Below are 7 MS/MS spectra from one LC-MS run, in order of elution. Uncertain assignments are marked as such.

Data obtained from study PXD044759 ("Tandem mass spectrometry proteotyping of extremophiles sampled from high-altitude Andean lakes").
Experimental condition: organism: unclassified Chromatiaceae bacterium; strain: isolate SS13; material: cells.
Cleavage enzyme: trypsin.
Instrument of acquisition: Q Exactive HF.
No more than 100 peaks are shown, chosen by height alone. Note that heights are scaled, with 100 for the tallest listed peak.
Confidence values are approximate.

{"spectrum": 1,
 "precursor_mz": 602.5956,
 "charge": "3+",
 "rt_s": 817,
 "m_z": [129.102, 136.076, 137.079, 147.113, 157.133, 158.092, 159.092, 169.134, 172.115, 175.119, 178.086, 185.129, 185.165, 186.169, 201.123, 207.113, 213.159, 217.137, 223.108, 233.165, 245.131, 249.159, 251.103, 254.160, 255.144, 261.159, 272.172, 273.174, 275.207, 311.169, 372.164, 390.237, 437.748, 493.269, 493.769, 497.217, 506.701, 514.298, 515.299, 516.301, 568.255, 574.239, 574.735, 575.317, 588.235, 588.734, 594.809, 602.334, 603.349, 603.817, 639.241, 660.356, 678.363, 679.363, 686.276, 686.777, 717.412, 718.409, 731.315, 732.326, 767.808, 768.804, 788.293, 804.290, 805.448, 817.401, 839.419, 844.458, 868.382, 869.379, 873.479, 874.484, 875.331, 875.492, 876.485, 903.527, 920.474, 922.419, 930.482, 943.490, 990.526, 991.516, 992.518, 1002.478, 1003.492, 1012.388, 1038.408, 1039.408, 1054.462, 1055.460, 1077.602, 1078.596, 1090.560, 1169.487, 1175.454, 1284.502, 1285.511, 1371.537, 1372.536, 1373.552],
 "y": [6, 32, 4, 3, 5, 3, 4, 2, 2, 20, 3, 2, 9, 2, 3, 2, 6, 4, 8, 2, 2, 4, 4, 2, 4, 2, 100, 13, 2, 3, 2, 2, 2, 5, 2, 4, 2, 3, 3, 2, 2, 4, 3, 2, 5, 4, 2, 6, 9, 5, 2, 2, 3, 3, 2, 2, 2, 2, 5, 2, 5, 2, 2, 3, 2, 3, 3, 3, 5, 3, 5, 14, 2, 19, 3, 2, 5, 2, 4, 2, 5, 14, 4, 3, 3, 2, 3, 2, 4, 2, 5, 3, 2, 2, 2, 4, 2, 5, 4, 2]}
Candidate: YSDDWHYAHLMN[Deamidated]PR
Probability correct: 99%
Other possibilities: nothing close
Mass error: +1.2 ppm
Identified fragments:
136.076 Imm-Y
137.079 Imm-Y isotope
158.092 y1-NH3
159.092 Imm-W
175.119 y1
217.137 internal LM-CO
223.108 a2
245.131 internal LM
251.103 b2
254.160 y2-H2O
255.144 y2-NH3
272.172 y2
273.174 y2 isotope
372.164 internal HYA
497.217 internal HLMN[Deamidated]
588.235 b9 2+
588.734 b9 2+ isotope
767.808 b12 2+
804.290 b6
839.419 y7
1002.478 y8
1038.408 b8
1039.408 b8 isotope
1175.454 b9

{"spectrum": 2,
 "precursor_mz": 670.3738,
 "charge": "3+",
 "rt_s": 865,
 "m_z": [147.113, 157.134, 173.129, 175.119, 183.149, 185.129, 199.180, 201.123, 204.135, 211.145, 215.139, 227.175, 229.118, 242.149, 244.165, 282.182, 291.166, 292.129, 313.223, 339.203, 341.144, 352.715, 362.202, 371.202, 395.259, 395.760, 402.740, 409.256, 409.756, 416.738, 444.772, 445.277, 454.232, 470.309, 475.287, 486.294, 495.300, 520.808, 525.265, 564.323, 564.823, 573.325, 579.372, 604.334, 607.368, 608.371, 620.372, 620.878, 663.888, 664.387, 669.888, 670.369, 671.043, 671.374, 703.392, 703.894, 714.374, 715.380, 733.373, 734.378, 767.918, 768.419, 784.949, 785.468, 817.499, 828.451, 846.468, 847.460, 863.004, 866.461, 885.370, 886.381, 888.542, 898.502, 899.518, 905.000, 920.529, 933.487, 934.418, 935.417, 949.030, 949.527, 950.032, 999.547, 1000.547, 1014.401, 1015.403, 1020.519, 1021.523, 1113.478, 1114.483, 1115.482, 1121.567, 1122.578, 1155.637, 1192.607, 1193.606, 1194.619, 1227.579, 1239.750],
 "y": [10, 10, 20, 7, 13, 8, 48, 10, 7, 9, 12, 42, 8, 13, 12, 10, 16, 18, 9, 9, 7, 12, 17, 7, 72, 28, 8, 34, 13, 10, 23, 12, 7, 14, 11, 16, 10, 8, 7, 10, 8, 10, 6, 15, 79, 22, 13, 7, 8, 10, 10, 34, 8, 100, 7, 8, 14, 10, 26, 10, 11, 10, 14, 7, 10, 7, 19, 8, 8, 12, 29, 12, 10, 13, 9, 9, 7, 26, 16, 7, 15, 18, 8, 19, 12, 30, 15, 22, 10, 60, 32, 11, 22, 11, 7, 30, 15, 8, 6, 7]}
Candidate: SLLRHPLATSTLEELAAGK isolated at M+2
Probability correct: 90%
Other possibilities: nothing close
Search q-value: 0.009
Identified fragments:
147.113 y1
173.129 a2
201.123 b2
204.135 y2
282.182 internal PLA
352.715 b6 2+
409.256 b7 2+
409.756 b7 2+ isotope
444.772 b8 2+
445.277 b8 2+ isotope
470.309 b4
486.294 b9-H2O 2+
495.300 b9 2+
579.372 a5
607.368 b5
608.371 b5 isotope
817.499 b7
847.460 y16 2+
888.542 b8

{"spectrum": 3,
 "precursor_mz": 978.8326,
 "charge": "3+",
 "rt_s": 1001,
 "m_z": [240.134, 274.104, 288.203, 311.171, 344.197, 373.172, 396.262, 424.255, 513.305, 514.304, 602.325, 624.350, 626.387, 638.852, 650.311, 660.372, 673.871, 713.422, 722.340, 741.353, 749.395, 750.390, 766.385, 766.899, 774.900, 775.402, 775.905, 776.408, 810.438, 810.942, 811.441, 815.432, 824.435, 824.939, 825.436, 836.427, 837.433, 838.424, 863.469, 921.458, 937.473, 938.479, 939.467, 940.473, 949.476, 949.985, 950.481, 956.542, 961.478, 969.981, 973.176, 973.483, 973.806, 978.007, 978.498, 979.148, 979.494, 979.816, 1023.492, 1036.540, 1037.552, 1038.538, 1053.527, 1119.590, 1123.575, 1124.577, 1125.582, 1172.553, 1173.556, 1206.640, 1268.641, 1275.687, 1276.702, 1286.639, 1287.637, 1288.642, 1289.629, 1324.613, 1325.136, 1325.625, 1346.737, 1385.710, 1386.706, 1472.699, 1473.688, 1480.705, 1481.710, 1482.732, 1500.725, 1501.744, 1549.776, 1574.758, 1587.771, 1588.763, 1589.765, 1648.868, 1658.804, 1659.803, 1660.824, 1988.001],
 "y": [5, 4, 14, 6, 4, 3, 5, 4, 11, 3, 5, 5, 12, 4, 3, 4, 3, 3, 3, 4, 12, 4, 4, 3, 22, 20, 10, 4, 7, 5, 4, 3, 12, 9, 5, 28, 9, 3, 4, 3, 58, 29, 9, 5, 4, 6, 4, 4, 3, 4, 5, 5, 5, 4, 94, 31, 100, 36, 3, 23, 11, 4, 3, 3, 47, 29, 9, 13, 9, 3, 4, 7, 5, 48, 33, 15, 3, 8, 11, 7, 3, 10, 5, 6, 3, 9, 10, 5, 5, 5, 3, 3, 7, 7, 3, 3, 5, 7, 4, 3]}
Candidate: KAAEILSKDYGVASDVYSVTSFNELAR isolated at M+1
Probability correct: 99%
Other possibilities: nothing close
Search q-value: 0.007
Identified fragments:
274.104 internal ASD
373.172 internal VASD
513.305 b5
514.304 b5 isotope
602.325 y5
626.387 b6
673.871 b13 2+
713.422 b7
749.395 y6
766.385 b15-NH3 2+
774.900 b15 2+
775.402 b15 2+ isotope
775.905 b15 2+ 2nd isotope
776.408 b15 2+ 3rd isotope
815.432 b16-H2O 2+
824.435 b16 2+
824.939 b16 2+ isotope
825.436 b16 2+ 2nd isotope
836.427 y7
837.433 y7 isotope
937.473 y8
938.479 y8 isotope
949.476 b18 2+
949.985 b18 2+ isotope
950.481 b18 2+ 2nd isotope
956.542 b9
978.498 parent 3+
1036.540 y9
1037.552 y9 isotope
1123.575 y10
1124.577 y10 isotope
1125.582 y10 2nd isotope
1268.641 y11-H2O
1275.687 b12
1286.639 y11
1287.637 y11 isotope
1288.642 y11 2nd isotope
1346.737 b13
1385.710 y12
1386.706 y12 isotope
1482.732 y13-H2O
1500.725 y13
1587.771 y14
1588.763 y14 isotope
1589.765 y14 2nd isotope
1658.804 y15
1659.803 y15 isotope

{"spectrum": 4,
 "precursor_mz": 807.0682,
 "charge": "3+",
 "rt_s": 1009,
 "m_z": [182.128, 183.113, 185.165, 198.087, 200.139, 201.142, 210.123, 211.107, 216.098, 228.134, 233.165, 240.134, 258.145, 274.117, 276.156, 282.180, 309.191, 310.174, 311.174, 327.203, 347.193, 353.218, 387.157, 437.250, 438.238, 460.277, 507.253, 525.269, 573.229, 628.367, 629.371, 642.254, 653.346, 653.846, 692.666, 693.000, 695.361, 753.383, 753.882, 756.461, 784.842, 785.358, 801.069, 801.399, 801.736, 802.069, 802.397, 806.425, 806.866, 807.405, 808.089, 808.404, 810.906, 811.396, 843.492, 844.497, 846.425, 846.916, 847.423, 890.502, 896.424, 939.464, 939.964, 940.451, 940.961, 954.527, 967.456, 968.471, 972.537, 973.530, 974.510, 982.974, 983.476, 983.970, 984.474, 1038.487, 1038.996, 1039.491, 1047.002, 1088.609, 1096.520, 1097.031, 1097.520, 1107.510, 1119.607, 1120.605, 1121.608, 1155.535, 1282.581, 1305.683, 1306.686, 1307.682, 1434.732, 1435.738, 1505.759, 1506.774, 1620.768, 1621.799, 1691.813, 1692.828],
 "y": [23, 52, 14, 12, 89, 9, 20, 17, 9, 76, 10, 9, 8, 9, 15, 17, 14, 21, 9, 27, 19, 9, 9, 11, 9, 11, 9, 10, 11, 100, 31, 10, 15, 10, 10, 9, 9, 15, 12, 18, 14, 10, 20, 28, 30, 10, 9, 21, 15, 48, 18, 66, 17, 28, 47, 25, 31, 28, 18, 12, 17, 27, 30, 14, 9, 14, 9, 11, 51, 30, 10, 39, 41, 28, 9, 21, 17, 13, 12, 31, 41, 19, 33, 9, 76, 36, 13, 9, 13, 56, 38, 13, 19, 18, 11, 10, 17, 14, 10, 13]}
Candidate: not identified

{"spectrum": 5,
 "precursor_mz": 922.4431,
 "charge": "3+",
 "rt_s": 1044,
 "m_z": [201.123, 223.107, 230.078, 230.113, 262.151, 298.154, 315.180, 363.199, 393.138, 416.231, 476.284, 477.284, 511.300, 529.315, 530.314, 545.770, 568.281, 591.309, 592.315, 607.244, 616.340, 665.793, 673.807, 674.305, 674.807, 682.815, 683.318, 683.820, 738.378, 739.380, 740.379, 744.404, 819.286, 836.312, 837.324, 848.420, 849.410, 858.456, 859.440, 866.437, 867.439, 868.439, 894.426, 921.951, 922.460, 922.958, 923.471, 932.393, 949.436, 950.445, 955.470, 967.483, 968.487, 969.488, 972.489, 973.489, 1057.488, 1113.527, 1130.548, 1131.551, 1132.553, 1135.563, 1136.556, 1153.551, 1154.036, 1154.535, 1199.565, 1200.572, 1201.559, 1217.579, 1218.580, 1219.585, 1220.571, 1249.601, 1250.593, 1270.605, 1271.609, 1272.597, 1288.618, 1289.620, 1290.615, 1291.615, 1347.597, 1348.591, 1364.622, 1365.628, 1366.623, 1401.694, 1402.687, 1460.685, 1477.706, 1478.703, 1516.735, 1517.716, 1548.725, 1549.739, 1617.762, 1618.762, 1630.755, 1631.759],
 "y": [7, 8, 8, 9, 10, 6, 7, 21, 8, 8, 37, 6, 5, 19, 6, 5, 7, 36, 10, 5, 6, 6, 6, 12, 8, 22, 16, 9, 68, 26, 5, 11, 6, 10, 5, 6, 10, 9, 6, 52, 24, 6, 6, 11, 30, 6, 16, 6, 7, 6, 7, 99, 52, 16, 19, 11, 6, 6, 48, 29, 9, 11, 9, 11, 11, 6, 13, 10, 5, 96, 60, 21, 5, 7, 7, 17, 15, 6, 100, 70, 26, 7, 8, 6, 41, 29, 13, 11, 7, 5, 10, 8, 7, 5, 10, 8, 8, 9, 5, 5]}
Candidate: not identified

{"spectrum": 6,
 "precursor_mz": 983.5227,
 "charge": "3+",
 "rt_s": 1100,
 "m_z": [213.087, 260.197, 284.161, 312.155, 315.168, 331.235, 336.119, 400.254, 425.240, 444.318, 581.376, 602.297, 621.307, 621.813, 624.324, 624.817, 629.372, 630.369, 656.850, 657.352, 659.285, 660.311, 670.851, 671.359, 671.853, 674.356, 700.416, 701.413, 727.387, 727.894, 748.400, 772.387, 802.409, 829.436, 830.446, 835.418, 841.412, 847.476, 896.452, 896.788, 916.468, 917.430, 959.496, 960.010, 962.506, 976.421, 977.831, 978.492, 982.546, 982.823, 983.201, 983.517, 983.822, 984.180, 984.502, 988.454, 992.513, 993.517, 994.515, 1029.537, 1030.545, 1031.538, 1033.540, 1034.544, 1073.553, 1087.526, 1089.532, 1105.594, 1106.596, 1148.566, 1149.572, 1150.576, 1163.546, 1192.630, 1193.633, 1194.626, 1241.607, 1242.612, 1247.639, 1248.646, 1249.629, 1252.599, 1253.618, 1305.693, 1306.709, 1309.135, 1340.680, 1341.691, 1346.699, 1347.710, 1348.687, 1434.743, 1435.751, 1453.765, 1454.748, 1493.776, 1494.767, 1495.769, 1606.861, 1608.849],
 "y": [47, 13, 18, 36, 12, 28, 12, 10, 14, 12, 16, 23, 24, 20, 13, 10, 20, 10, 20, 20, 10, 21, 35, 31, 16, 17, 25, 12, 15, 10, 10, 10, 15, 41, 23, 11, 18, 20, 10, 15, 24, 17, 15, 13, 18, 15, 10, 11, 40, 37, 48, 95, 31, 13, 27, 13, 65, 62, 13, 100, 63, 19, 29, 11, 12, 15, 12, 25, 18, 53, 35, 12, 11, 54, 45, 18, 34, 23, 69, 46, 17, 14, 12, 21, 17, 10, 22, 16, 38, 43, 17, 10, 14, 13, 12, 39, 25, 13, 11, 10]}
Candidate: SLGGIKDMGGLP[Oxidation]DALFVIDADHEHIAIK
Probability correct: 90%
Other possibilities: nothing close
Mass error: +11.8 ppm
Identified fragments:
260.197 y2
284.161 internal GLP[Oxidation]
315.168 b4
331.235 y3
444.318 y4
581.376 y5
802.409 b8
841.412 b9-H2O
847.476 y7
916.468 b10
962.506 y8
977.831 parent-NH3 3+
1029.537 b11
1030.545 b11 isotope
1033.540 y9
1034.544 y9 isotope
1148.566 y10
1149.572 y10 isotope
1150.576 y10 2nd isotope

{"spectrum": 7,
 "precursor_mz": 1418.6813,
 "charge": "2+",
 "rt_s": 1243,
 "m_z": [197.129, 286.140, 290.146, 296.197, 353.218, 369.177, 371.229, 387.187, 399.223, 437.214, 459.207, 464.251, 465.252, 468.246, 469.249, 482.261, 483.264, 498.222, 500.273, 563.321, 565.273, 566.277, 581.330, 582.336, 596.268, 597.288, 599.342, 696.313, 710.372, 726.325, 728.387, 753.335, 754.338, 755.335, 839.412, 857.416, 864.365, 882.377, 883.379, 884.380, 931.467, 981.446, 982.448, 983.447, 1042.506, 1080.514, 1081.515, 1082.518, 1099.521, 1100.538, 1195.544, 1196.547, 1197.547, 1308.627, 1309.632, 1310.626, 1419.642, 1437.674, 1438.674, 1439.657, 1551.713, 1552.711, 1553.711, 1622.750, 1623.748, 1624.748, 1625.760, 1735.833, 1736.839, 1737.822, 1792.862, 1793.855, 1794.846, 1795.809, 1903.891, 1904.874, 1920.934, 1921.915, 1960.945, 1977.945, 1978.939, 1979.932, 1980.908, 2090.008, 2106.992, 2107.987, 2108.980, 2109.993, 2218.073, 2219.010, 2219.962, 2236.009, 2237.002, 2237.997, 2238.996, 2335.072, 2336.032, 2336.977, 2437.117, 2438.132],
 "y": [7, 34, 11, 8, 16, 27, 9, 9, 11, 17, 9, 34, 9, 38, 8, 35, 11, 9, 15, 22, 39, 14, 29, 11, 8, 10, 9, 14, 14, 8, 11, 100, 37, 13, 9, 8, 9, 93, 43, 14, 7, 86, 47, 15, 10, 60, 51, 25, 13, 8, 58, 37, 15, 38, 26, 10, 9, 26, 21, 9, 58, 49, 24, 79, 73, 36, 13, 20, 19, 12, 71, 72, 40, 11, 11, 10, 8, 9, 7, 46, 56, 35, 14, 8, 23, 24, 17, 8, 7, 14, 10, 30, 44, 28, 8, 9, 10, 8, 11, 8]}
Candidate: EGVITVEEGQGLANELDVVEGMQFDR isolated at M+2
Probability correct: 99%
Other possibilities: nothing close
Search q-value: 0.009
Identified fragments:
286.140 b3
290.146 y2
371.229 a4
399.223 b4
437.214 y3
459.207 internal TVEE
482.261 b5-H2O
483.264 b5-H2O isotope
500.273 b5
565.273 y4
566.277 y4 isotope
581.330 b6-H2O
582.336 b6-H2O isotope
599.342 b6
696.313 y5
710.372 b7-H2O
728.387 b7
753.335 y6
754.338 y6 isotope
755.335 y6 2nd isotope
839.412 b8-H2O
857.416 b8
864.365 y7-H2O
882.377 y7
883.379 y7 isotope
884.380 y7 2nd isotope
981.446 y8
982.448 y8 isotope
983.447 y8 2nd isotope
1042.506 b10
1080.514 y9
1081.515 y9 isotope
1082.518 y9 2nd isotope
1099.521 b11
1195.544 y10
1196.547 y10 isotope
1197.547 y10 2nd isotope
1308.627 y11
1309.632 y11 isotope
1310.626 y11 2nd isotope
1437.674 y12
1438.674 y12 isotope
1551.713 y13
1552.711 y13 isotope
1553.711 y13 2nd isotope
1622.750 y14
1623.748 y14 isotope
1624.748 y14 2nd isotope
1625.760 y14 3rd isotope
1735.833 y15
1736.839 y15 isotope
1792.862 y16
1793.855 y16 isotope
1794.846 y16 2nd isotope
1903.891 y17-NH3
1920.934 y17
1977.945 y18
1978.939 y18 isotope
1979.932 y18 2nd isotope
2106.992 y19
2107.987 y19 isotope
2108.980 y19 2nd isotope
2109.993 y19 3rd isotope
2219.010 y20-NH3
2236.009 y20
2237.002 y20 isotope
2237.997 y20 2nd isotope
2238.996 y20 3rd isotope
2335.072 y21